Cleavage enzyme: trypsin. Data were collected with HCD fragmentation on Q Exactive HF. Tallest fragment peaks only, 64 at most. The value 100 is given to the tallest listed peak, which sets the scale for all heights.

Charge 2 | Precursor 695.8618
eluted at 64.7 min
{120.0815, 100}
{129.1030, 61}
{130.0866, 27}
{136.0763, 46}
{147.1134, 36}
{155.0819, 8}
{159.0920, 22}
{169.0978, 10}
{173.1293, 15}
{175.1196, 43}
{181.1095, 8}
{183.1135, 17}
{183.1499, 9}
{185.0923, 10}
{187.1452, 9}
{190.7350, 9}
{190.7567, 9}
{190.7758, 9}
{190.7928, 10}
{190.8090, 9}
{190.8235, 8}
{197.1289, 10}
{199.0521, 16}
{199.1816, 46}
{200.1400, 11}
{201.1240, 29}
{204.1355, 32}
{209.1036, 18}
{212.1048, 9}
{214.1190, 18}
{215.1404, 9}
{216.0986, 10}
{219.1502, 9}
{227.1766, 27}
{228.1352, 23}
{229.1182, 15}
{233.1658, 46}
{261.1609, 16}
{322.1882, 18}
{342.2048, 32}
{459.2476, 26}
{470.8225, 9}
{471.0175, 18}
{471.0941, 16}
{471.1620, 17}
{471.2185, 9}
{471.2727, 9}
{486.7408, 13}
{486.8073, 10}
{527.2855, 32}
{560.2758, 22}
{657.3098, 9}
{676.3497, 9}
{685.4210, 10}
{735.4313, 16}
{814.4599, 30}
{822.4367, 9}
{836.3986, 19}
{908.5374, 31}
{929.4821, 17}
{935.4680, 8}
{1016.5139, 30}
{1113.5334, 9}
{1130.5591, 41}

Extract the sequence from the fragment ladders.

A precursor at m/z 695.8618 with charge 2+ means a neutral mass of 1389.709 Da.

y ladder, starting at 19.018 for water plus a proton, read from the C-terminus:
y1 175.1196: +156.1018 = R
y2 322.1882: +147.0686 = F
y3 459.2476: +137.0594 = H
y5 685.4210: +226.1734 = maybe L/I + L/I
y6 814.4599: +129.0389 = E
y7 929.4821: +115.0222 = D
y8 1016.5139: +87.0318 = S
y9 1130.5591: +114.0452 = N
Gap from the last y ion to MH+: 260.16 = a gap that could be F + L/I

These singly charged ions give only part of the sequence: [gap 260.16]NSDE[gap 226.1734]HFR.

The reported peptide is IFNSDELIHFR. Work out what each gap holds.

The gap of 260.16 is IF, calculated 260.152.
The gap of 226.1734 is LI, calculated 226.168.
Total: 1389.704 Da calculated, 1389.709 Da from the precursor.

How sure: confident, 99%
Ion assignments:
m/z 175.1196: y_1
m/z 322.1882: y_2
m/z 459.2476: y_3
m/z 685.4210: y_5
m/z 814.4599: y_6
m/z 929.4821: y_7
m/z 1016.5139: y_8
m/z 1130.5591: y_9
m/z 261.1609: b_2
m/z 1113.5334: y_9-17
m/z 233.1658: a_2
m/z 120.0815: imm(F)